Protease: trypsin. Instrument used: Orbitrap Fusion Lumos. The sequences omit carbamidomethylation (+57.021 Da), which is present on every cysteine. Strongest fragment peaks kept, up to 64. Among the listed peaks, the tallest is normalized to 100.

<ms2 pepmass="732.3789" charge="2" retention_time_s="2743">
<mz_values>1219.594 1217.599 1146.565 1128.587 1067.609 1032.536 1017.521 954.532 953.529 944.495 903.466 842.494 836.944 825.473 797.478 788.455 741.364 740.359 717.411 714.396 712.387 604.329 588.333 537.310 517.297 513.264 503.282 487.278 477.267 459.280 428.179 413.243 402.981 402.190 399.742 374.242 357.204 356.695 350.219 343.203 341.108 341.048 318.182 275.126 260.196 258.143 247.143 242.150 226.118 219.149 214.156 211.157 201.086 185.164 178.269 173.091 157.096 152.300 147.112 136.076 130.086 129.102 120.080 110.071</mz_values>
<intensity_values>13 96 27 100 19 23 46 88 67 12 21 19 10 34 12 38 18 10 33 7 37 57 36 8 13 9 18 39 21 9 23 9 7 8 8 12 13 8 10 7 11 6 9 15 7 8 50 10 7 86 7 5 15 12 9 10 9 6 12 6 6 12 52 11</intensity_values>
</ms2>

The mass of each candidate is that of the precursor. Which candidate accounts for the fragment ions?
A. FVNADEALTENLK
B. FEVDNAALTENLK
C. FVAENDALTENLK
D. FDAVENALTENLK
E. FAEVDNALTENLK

Final answer: C, FVAENDALTENLK. In terms of matched b and y ions, the counts are 10 for A, 8 for B, 13 for C, 7 for D and 8 for E.

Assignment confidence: strong, 90%
Peak annotations:
m/z 1217.599: y11
m/z 219.149: a2
m/z 604.329: y5
m/z 120.080: imm F
m/z 247.143: b2
m/z 1017.521: y9
m/z 788.455: y7
m/z 717.411: y6
m/z 1146.565: y10
m/z 903.466: y8
m/z 503.282: y4
m/z 129.102: y1-18
m/z 374.242: y3
m/z 147.112: y1
m/z 318.182: b3
m/z 260.196: y2
m/z 130.086: y1-17